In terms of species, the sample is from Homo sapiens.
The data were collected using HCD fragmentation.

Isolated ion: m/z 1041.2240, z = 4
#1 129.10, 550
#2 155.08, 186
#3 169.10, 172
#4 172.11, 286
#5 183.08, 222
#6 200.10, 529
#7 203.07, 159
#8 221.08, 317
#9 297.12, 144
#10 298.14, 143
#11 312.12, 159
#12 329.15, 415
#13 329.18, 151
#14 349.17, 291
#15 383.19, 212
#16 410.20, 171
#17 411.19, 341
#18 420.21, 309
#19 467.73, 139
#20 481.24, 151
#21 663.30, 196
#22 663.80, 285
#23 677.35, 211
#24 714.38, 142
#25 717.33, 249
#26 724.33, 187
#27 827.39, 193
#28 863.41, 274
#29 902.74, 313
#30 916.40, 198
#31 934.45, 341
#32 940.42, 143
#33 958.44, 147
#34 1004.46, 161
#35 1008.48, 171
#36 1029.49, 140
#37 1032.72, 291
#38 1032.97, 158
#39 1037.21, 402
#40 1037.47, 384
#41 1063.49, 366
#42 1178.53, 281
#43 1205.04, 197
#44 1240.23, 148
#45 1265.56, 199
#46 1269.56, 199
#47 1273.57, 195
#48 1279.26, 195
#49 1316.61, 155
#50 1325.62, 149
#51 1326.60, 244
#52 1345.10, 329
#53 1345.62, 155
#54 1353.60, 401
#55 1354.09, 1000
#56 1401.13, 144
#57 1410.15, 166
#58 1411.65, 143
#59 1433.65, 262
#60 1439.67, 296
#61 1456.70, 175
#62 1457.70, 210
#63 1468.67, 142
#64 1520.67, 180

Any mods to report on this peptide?
None to report.

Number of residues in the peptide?
Residue count: 39.

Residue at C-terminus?
D (aspartate).

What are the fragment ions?
m/z 169.10: internal PA
m/z 172.11: a2
m/z 183.08: b2-NH3
m/z 200.10: b2
m/z 203.07: y2-H2O
m/z 221.08: y2
m/z 298.14: internal PAE
m/z 312.12: b3-NH3
m/z 329.15: b3
m/z 329.18: internal KEA
m/z 349.17: y3
m/z 410.20: b4-H2O
m/z 411.19: b4-NH3
m/z 420.21: y4
m/z 467.73: y9++
m/z 481.24: b5-H2O
m/z 663.30: b12-H2O++
m/z 663.80: b12-NH3++
m/z 677.35: y6
m/z 717.33: y14++
m/z 724.33: b7-NH3
m/z 863.41: y8
m/z 902.74: y26+++
m/z 934.45: y9
m/z 940.42: y18++
m/z 1004.46: y19++
m/z 1063.49: y10
m/z 1178.53: y11
m/z 1205.04: y23++
m/z 1265.56: y12
m/z 1269.56: y24++
m/z 1325.62: b12-H2O
m/z 1326.60: b12-NH3
m/z 1345.10: y26-NH3++
m/z 1353.60: y26++
m/z 1354.09: y26++ isotope
m/z 1401.13: y27-H2O++
m/z 1410.15: y27++
m/z 1433.65: y14
m/z 1439.67: b13-NH3
m/z 1456.70: b13
m/z 1457.70: b13 isotope
m/z 1520.67: y15

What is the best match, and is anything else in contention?
QAEVANQETKEDLPAENGETKTEESPASDEAGEKEAKSD
ID confidence: high, 99%

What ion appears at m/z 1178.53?
Identity of m/z 1178.53: y11 - the last 11 residues (DEAGEKEAKSD), charge 1+.

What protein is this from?
Non-histone chromosomal protein HMG-14 (HMGN1, P05114), residues 62 to 100.